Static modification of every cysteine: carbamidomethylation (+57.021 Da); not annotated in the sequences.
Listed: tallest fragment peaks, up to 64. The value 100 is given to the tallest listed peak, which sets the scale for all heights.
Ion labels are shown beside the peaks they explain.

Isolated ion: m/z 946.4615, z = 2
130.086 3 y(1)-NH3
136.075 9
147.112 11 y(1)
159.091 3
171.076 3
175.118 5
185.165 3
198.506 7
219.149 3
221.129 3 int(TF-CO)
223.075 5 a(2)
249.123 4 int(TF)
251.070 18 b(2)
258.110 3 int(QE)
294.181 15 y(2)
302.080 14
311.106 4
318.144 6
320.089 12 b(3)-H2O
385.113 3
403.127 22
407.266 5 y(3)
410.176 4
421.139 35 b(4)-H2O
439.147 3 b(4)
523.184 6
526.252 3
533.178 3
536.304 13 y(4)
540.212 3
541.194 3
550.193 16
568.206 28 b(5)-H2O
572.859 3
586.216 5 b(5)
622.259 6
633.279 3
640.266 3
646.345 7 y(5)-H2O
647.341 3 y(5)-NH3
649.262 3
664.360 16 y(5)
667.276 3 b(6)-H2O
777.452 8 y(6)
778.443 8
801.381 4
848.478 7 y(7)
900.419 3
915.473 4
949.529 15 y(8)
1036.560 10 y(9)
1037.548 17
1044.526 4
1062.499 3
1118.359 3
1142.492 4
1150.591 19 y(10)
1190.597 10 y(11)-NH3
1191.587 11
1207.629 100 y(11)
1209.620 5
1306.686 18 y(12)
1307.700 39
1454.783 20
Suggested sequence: M(diox)SSTFVGNSTAIQELFK 0.85
Modifications: dioxidation on M1
Molecular formula: C82H130N20O29S
Cleavages seen: 14 of 16
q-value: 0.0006

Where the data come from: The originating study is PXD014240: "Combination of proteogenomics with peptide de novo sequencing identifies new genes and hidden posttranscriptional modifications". Sample: Sordaria macrospora. The sample: strain: R19027 (wild type); genotype: wild type; genome: PRJNA391581; material: mycelium; time: 7 days; medium: BMM liquid medium; method: trypsin digestion, pH 8. Digestion: trypsin.